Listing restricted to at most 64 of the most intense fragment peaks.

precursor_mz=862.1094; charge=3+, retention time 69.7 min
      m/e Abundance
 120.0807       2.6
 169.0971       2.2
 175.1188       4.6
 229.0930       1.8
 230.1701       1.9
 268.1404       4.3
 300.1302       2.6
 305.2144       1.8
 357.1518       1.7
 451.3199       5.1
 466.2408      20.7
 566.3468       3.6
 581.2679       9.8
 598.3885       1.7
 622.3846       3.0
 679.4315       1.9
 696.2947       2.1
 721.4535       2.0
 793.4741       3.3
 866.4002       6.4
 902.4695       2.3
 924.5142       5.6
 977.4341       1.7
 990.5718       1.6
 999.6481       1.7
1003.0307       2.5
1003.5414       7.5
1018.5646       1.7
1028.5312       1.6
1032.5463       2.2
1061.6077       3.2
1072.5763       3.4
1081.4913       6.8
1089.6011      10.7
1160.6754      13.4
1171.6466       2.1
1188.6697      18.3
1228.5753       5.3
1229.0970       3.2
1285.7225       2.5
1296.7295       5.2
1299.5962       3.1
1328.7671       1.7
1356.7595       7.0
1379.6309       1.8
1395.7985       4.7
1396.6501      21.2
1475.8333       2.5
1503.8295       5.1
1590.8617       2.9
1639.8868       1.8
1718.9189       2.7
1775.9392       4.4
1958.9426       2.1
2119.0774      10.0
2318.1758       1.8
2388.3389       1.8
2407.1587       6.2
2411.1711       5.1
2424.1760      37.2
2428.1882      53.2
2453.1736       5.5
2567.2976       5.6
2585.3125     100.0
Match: (tmtpro)-Q(-nh3)RPYSVAVPAFSQGLDDYGAR (0.70)
Observed mass: 2583.306 Da
Fragment annotation:
imm(F) 120.0807
y1 175.1188
cleaved tag 305.2144
y4 466.2408
y5 581.2679
y6 696.2947
y8 866.4002
b5-NH3 902.4695
y9-NH3 977.4341
a6 990.5718
b6 1018.5646
a7 1061.6077
b7-NH3 1072.5763
y10 1081.4913
b7 1089.6011
a8 1160.6754
b8-NH3 1171.6466
b8 1188.6697
b9 1285.7225
y12 1299.5962
a10 1328.7671
b10 1356.7595
y13-NH3 1379.6309
y13 1396.6501
a11 1475.8333
b11 1503.8295
b12 1590.8617
b13 1718.9189
b14 1775.9392
b17 2119.0774

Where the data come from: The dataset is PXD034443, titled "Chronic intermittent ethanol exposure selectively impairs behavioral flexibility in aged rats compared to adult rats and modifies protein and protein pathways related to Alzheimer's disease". In terms of species, the sample is from Rattus norvegicus. Sample conditions: material: hippocampus; time: aged (70 weeks old at start); tmt mix: ethanol gavage and water gavage rats; fraction: 8. Digestion: trypsin. The mass spectrometer was Q Exactive HF.